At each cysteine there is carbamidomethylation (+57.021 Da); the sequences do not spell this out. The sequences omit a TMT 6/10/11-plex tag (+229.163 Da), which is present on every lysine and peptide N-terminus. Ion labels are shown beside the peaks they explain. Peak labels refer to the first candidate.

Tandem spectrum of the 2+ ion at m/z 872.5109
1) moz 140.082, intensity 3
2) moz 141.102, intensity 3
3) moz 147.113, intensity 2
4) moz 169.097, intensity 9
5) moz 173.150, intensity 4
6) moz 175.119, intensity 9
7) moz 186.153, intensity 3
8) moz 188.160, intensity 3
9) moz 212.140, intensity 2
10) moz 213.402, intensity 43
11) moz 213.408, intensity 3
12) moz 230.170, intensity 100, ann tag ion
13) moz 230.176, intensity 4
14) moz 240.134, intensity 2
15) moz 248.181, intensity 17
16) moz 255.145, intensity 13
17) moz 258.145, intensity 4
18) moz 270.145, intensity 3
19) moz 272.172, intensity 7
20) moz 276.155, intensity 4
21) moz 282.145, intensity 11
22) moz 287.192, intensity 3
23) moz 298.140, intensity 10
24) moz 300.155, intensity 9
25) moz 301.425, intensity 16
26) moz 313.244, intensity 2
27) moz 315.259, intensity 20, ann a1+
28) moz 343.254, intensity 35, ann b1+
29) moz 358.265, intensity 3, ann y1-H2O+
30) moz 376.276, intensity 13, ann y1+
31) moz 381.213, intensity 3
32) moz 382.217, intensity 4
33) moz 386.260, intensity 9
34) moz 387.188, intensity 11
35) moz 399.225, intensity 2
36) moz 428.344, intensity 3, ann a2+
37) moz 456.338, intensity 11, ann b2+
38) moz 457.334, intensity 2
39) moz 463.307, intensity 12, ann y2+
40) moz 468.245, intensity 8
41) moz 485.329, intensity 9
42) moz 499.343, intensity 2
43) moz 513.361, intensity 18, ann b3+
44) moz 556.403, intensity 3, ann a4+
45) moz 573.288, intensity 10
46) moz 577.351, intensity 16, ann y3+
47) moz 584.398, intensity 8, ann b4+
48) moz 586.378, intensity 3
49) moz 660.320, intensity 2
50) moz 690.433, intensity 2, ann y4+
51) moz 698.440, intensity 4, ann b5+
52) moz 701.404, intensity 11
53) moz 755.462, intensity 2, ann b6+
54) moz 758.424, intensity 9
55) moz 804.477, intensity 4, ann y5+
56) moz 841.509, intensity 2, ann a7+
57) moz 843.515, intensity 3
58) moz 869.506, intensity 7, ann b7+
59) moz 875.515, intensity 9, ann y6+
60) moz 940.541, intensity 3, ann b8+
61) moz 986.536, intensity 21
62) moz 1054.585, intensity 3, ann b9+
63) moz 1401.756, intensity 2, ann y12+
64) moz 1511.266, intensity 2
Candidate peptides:
* LLGANGNANINSK | 99%
Chemical formula: C69[13C]8H132N20[15N]2O23 | Theoretical neutral mass: 1743.0045 Da | Precursor mass error: +1.6 ppm | Cleavages seen: 12 of 12 | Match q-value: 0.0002 | From protein: Jouberin (Ahi1, Q8K3E5) | Position in protein: 331-343 | Protein's organism: Mus musculus | Order not shown by the fragments: none

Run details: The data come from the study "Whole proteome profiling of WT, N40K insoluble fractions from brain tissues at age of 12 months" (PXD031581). Species of origin: Mus musculus. Conditions of this sample: run type: fraction series; material: hippocampus; time: 12 months of age; extract: RIPA-insoluble fraction (8 M urea, 2% SDS); tmt mix: wild type and N40K transgenic; fraction: 25. Enzyme used for proteolysis: trypsin. These are HCD spectra acquired on Q Exactive HF.